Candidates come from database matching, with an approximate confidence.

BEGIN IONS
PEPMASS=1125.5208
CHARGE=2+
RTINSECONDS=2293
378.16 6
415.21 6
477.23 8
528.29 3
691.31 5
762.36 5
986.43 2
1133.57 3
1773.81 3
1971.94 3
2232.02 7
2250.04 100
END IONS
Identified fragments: y_3 at 415.21, y_4 at 528.29, y_15 at 1773.81, y_17 at 1971.94, b_3 at 378.16, b_4 at 477.23, b_6 at 691.31, b_7 at 762.36, b_9-H2O at 986.43, prec at 2250.04
Putative peptide: YDVVVN[Deamidated]ANQNPGTYWIHMK (confidence 0.80)

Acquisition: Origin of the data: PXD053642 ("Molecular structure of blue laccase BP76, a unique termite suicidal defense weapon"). The sample under study is from Neocapritermes taracua. The study determines the structure of the native blue laccase BP76 that termite workers store externally for suicidal colony defence. A single LC-MS/MS run of digested purified protein was used to characterise the modification product of a K189–C292 crosslink and to confirm suspected sequence mutations. Sample conditions: material: purified blue laccase BP76 protein; extract: LysC and trypsin digest. The proteins had been digested by trypsin. Instrument used: timsTOF SCP.